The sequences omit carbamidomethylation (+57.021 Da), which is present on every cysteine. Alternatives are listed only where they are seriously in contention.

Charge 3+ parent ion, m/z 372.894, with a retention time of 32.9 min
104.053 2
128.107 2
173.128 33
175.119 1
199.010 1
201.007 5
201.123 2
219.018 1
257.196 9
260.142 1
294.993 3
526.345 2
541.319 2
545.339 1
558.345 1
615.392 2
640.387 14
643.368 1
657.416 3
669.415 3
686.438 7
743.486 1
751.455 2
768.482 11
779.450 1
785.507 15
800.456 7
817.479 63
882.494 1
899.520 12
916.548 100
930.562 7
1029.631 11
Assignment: SIMKNLRRV, 0.65 or SLMKVGLRRG, 0.35
More than one sequence is compatible with the scan.
Measured neutral mass: 1115.660 Da
Matched peaks, taking the likeliest candidate: 916.548 is y7, 173.128 is a2, 785.507 is y6, 640.387 is y5-NH3, 899.520 is y7-NH3, 768.482 is y6-NH3, 1029.631 is y8, 657.416 is y5, 104.053 is immonium M, 201.123 is b2, 526.345 is y4-NH3, 260.142 is internal MK

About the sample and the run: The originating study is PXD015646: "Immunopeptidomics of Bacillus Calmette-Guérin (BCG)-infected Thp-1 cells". Conditions of this sample: organism: Homo sapiens infected with Mycobacterium bovis BCG; strain: THP-1; material: macrophage-like cells (PMA-differentiated); treatment: infection with BCG-GFP; extract: HLA class I-bound peptides (W6/32 immunoprecipitation); fraction: pooled odd HPLC fractions. Take into account that no protease digestion was applied to these peptides. Instrument = Orbitrap Fusion Lumos.